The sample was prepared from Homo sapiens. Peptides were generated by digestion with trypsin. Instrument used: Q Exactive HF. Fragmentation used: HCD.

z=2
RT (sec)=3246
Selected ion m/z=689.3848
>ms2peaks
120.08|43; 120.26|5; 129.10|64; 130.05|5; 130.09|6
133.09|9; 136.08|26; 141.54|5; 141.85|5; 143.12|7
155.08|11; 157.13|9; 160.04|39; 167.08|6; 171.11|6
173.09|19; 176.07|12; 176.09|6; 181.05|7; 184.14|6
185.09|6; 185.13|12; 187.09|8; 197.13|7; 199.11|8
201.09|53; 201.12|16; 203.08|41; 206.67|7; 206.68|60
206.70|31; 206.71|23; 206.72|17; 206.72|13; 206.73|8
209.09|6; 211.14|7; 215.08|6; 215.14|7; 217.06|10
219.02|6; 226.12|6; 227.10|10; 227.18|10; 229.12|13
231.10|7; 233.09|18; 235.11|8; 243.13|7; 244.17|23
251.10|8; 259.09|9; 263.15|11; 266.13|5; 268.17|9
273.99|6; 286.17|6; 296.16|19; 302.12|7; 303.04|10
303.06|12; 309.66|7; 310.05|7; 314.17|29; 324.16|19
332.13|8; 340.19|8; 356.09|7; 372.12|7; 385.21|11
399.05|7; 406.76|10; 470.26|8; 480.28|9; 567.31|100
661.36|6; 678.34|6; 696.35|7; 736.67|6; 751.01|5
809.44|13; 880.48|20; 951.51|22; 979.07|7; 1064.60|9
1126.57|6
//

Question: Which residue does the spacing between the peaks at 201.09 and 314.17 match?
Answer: The gap amounts to 113.08; the matching residue is leucine or isoleucine (L/I) at residue mass 113.08.

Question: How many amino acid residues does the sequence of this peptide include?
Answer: Residue count: 13.

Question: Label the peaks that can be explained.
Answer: y(5) (567.31), y(1)-H2O (129.10), b(2) (201.09), b(3) (314.17), y(2) (244.17), y(9) (951.51), y(8) (880.48), int(EPP) (324.16), b(3)-H2O (296.16), a(2) (173.09), y(7) (809.44), int(AALE) (385.21), b(5)-H2O (480.28), y(10) (1064.60), y(4) (470.26), int(LEP) (340.19), y(6) (696.35), y(6)-H2O (678.34), a(3) (286.17), y(1)-NH3 (130.09)

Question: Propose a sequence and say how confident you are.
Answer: EAILAALEPPEPK [very strong, 99%]

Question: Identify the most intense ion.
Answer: Peak at m/z 567.31, assigned y(5): the last 5 residues (PPEPK), charge 1+.

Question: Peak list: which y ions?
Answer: y2, y4, y5, y6, y7, y8, y9 and y10.

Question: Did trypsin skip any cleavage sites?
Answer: No missed cleavages.

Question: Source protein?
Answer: Cell division control protein 42 homolog (CDC42, P60953), residues 171 to 183.